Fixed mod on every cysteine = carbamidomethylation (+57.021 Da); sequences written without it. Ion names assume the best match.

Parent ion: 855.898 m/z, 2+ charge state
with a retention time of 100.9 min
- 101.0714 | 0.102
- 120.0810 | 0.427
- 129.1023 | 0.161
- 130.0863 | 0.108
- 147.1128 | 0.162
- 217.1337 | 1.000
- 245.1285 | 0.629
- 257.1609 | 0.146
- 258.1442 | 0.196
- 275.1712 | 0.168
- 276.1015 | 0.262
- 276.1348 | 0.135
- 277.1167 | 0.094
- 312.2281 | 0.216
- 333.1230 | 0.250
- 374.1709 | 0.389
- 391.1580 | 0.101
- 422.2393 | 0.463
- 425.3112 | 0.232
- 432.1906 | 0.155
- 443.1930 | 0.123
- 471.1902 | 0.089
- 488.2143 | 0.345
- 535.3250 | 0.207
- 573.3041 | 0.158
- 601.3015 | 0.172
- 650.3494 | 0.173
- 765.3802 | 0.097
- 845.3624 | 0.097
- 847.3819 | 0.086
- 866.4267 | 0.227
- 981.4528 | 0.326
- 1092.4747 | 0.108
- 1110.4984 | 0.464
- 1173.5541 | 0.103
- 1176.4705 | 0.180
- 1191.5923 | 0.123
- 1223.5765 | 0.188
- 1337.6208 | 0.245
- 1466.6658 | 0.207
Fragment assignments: immonium Q 101.0714, immonium F 120.0810, y1-H2O 129.1023, y1-NH3 130.0863, y1 147.1128, a2 217.1337, b2 245.1285, y2-H2O 257.1609, y2-NH3 258.1442, y2 275.1712, internal FQ 276.1348, internal FE 277.1167, b3 374.1709, y3 422.2393, b4-NH3 471.1902, b4 488.2143, y4 535.3250, a5 573.3041, b5 601.3015, y5 650.3494, y6 765.3802, b7 845.3624, prec-NH3++ 847.3819, y7 866.4267, y8 981.4528, y9-H2O 1092.4747, y9 1110.4984, b10 1176.4705, y10 1223.5765, y11 1337.6208, y12 1466.6658
Call: PFENLEDTDDIFQK
Estimated confidence: 0.99
Alternative assignments: -
Formula: C76H111N17O28
Monoisotopic mass: 1709.7784 Da
Cleavages seen: 12 of 13
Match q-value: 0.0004
Precursor neutral mass: 1709.781 Da
Order not shown by the fragments: P1-F2

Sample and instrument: The peptides come from proteins digested with trypsin. Fragmentation: HCD.